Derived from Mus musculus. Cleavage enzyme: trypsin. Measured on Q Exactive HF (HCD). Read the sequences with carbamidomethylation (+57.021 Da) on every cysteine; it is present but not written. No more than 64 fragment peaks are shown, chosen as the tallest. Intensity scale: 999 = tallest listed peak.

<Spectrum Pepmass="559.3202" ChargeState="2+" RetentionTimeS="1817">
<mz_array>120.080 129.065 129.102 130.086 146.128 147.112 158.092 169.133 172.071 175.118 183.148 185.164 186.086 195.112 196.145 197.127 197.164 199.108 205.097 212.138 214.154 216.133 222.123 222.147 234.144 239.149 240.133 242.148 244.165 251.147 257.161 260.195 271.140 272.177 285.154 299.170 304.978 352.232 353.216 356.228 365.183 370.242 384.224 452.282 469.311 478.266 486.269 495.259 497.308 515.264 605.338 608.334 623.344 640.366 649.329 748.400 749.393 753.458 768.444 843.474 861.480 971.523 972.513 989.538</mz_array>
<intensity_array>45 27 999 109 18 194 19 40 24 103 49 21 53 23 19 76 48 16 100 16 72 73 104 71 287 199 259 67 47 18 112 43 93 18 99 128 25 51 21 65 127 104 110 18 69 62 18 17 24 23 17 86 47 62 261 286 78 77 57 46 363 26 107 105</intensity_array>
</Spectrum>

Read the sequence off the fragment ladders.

Converting the precursor at m/z 559.3202 (2+) to neutral mass gives 1116.626 Da.

y ions in order from the C-terminus, measured from water plus a proton (19.018):
y1 147.112: +128.094 = K
y2 234.144: +87.032 = S
y3 365.183: +131.039 = M
y4 478.266: +113.083 = L/I
y6 649.329: +171.063 = a gap (could be G + N, in either order)
y7 748.400: +99.071 = V
y8 861.480: +113.080 = L/I
y9 989.538: +128.058 = Q
Step from the last y ion to MH+: 128.10 = K

Here is the b series, read from the N-terminus and starting from a proton (1.007):
b2 257.161: +256.154 = a gap (could be K + Q, in either order)
b3 370.242: +113.081 = L/I
b4 469.311: +99.069 = V
b 753.458: +284.147 = a gap (could be F + H, or Q + R, in either order)
b 971.523: +218.065 = a gap (could be A + M(+15.99), or M + S, in either order)
From the final b ion to the full peptide (MH+, water subtracted): 128.10 = K

So far the sequence reads KQLV<gap 171.063>LMSK, with masses in place of the unread parts. Leu and Ile weigh the same, so both are written L.

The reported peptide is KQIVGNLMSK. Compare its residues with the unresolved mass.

171.063: GN, 171.064 by calculation
Total: 1116.633 Da calculated, 1116.626 Da from the precursor.

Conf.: confident, 99%
Peak labels:
m/z 147.112: y1
m/z 234.144: y2
m/z 365.183: y3
m/z 478.266: y4
m/z 649.329: y6
m/z 748.400: y7
m/z 861.480: y8
m/z 989.538: y9
m/z 257.161: b2
m/z 370.242: b3
m/z 469.311: b4
m/z 753.458: b7
m/z 971.523: b9
m/z 486.269: b9++
m/z 129.102: y1-H2O
m/z 130.086: y1-NH3
m/z 216.133: y2-H2O
m/z 843.474: y8-H2O
m/z 972.513: y9-NH3
m/z 239.149: b2-H2O
m/z 240.133: b2-NH3
m/z 352.232: b3-H2O
m/z 353.216: b3-NH3
m/z 452.282: b4-NH3
m/z 623.344: b6-NH3
m/z 172.071: int GN
m/z 214.154: int QI-CO
m/z 242.148: int QI
m/z 271.140: int VGN
m/z 285.154: int GNL
m/z 384.224: int IVGN